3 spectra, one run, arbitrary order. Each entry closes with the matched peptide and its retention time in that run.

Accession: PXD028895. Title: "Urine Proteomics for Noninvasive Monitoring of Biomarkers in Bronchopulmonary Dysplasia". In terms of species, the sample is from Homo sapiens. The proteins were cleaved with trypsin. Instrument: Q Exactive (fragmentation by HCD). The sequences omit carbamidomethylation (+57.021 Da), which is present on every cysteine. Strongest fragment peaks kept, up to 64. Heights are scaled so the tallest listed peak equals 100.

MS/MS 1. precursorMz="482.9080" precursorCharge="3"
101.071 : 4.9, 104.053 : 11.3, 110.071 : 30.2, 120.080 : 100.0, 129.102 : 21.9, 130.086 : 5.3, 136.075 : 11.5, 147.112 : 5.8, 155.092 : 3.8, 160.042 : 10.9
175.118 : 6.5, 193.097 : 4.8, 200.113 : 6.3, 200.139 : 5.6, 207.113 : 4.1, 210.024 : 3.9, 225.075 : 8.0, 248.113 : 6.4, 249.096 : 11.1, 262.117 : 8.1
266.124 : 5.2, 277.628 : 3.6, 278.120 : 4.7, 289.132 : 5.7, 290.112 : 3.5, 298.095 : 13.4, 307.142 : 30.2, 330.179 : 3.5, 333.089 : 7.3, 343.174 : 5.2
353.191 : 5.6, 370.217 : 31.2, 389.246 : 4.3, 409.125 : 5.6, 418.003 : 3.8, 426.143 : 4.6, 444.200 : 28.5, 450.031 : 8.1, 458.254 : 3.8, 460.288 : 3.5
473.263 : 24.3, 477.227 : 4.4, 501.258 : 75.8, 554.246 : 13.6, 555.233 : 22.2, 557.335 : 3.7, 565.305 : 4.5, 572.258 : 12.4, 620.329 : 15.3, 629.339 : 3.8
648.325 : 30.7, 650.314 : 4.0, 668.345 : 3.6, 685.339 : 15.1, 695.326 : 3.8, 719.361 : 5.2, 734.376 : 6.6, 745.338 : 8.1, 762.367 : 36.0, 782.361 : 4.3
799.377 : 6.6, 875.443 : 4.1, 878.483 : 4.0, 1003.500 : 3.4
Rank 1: [Carbamyl]-RLGMFNIQHCK
Posterior probability: 90%
Ions assigned:
120.080	F immonium
501.258	b4
762.367	b6
370.217	b3
648.325	b5
110.071	H immonium
307.142	y2
444.200	y3
473.263	a4
555.233	y4-NH3
129.102	y1-H2O
620.329	a5
685.339	y5
554.246	y4-H2O
298.095	int. HC
572.258	y4
104.053	M immonium
745.338	b6-NH3
262.117	int. FN
734.376	a6
799.377	y6
200.113	b1
147.112	y1
289.132	y2-H2O
353.191	b3-NH3
130.086	y1-NH3
266.124	int. QH
343.174	y5 2+
101.071	Q immonium
278.120	y4-NH3 2+
477.227	precursor-NH3 3+
782.361	y6-NH3
875.443	b7
290.112	y2-NH3
1003.500	b8
Eluted at 33.0 min

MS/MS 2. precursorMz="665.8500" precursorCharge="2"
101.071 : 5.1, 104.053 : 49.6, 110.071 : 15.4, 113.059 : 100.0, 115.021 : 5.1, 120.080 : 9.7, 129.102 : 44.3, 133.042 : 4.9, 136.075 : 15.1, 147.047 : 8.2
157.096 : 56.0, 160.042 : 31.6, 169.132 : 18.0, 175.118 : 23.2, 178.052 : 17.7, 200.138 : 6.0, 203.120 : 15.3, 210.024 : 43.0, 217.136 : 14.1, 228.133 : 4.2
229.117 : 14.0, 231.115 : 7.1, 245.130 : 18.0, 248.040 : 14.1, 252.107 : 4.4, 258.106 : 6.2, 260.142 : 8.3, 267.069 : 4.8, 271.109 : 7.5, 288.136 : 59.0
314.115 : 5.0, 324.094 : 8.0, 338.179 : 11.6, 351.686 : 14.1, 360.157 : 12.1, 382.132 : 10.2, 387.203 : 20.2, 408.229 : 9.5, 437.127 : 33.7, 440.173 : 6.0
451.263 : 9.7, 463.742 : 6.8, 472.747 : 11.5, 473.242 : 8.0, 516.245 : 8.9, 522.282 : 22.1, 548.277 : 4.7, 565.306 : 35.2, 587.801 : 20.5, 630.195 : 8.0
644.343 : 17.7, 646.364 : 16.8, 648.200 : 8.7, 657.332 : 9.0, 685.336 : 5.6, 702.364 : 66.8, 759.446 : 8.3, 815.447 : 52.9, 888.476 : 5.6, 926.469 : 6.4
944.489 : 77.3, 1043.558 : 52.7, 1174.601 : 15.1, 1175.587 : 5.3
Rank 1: [Carbamyl]-LMVELHNLYR
Posterior probability: 90%
Ions assigned:
944.489	y7
702.364	y5
288.136	b2
157.096	b1
815.447	y6
1043.558	y8
104.053	M immonium
129.102	a1
565.306	y4
175.118	y1
522.282	y8 2+
587.801	y9 2+
387.203	b3
110.071	H immonium
203.120	int. MV-CO
136.075	Y immonium
1174.601	y9
351.686	y5 2+
229.117	int. VE
360.157	int. MVE
338.179	y2
472.747	y7 2+
451.263	y3
408.229	y6 2+
657.332	precursor-NH3 2+
516.245	b4
260.142	a2
473.242	int. MVEL
231.115	int. MV
463.742	y7-H2O 2+
200.138	int. NL-CO
685.336	y5-NH3
548.277	y4-NH3
252.107	int. HN
228.133	int. NL
Eluted at 59.7 min

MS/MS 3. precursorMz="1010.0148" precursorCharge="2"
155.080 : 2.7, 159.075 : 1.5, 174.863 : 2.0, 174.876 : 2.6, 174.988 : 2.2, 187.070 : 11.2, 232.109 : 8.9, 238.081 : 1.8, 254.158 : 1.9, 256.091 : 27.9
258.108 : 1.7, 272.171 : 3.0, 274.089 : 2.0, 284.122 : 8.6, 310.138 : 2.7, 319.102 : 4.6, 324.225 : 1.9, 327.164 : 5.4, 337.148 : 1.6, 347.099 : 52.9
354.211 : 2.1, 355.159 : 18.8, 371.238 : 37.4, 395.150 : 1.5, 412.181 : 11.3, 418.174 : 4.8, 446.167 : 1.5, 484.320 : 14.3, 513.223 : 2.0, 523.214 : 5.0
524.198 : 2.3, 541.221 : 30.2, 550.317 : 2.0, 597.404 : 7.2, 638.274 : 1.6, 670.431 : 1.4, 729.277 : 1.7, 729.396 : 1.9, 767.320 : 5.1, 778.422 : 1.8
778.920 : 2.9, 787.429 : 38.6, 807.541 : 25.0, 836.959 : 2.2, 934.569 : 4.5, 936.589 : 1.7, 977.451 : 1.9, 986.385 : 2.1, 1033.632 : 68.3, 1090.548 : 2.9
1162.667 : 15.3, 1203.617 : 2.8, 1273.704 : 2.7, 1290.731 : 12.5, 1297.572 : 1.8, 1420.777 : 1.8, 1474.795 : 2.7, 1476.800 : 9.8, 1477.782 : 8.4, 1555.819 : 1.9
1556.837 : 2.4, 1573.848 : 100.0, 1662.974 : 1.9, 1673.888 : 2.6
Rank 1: GECVPGEQEPEPILIPRV
Posterior probability: 99%
Ions assigned:
1573.848	y14
1033.632	y9
347.099	b3
787.429	y14 2+
371.238	y3
541.221	int. PGEQE
807.541	y7
355.159	int. QEP
1162.667	y10
484.320	y4
1290.731	y11
412.181	int. PGEQ
187.070	b2
1476.800	y13
284.122	int. PGE
597.404	y5
418.174	a4
319.102	a3
778.920	y14-NH3 2+
155.080	int. PG
1273.704	y11-NH3
1556.837	y14-NH3
836.959	y15 2+
354.211	y3-NH3
986.385	b9
550.317	int. PEPIL
1555.819	y14-H2O
254.158	int. PR
324.225	int. PIL
778.422	y14-H2O 2+
729.277	b7
936.589	y8
258.108	int. EQ
337.148	int. QEP-H2O
638.274	int. PGEQEP
159.075	a2
446.167	b4
Eluted at 48.0 min